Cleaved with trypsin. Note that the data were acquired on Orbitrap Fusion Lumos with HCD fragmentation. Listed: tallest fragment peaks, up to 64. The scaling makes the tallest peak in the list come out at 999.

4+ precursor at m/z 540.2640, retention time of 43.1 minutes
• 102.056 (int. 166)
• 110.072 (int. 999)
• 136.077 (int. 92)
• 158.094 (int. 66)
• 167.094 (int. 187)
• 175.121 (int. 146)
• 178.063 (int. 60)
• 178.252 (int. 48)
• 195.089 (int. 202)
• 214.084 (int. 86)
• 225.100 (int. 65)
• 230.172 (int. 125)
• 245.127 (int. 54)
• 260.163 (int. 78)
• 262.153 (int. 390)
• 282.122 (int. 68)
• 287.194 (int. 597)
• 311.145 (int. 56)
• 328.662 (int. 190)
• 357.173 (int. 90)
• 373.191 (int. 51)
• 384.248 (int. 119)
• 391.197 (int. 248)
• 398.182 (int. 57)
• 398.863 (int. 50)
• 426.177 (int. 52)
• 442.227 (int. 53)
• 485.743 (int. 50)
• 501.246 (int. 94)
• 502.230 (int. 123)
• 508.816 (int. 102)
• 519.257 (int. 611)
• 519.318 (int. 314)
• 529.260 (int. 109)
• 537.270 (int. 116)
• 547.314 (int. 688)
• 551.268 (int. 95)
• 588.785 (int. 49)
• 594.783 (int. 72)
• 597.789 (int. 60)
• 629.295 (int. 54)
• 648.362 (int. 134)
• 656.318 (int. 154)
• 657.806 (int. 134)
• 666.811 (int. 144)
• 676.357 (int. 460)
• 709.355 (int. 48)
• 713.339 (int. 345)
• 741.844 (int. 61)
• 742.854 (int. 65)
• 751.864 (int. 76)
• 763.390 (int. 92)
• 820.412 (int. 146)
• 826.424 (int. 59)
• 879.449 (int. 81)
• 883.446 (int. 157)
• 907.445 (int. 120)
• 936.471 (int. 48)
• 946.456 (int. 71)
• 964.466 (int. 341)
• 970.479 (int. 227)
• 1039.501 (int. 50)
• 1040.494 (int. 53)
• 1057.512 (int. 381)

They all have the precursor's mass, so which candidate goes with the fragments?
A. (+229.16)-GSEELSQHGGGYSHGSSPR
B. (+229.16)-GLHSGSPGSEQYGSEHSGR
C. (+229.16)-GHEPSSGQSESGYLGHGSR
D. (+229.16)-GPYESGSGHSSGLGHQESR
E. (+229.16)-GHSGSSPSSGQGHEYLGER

(D)

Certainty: 99%
Assignments: 110.07 is Imm-H; 547.31 is b3; 519.26 is y4; 287.19 is b1; 676.36 is b4; 262.15 is y2; 1057.51 is y10; 713.34 is y6; 964.47 is b8; 519.32 is a3; 391.20 is y3; 970.48 is y9; 195.09 is internal-GH; 328.66 is y5²⁺; 167.09 is internal-GH-CO; 102.06 is Imm-E; 883.45 is y8; 656.32 is y5; 175.12 is y1; 820.41 is b6; 666.81 is b12²⁺; 648.36 is a4; 657.81 is b12-H2O²⁺; 230.17 is whole tag; 502.23 is y4-NH3; 907.45 is b7; 384.25 is b2; 529.26 is y10²⁺; 551.27 is b9²⁺; 501.25 is y4-H2O; 136.08 is Imm-Y; 763.39 is b5; 357.17 is y6²⁺; 879.45 is a7; 751.86 is b14²⁺; 594.78 is b10²⁺; 946.46 is b8-H2O; 282.12 is internal-SGH; 158.09 is y1-NH3; 742.85 is b14-H2O²⁺; 225.10 is internal-HS; 741.84 is y15²⁺; 597.79 is y11²⁺; 826.42 is y7; 629.30 is b11-H2O²⁺; 245.13 is y2-NH3; 1040.49 is y10-NH3; 442.23 is y8²⁺; 373.19 is y3-H2O; 1039.50 is y10-H2O; 485.74 is y9²⁺; 398.86 is y11³⁺; 588.79 is y11-H2O²⁺; 936.47 is a8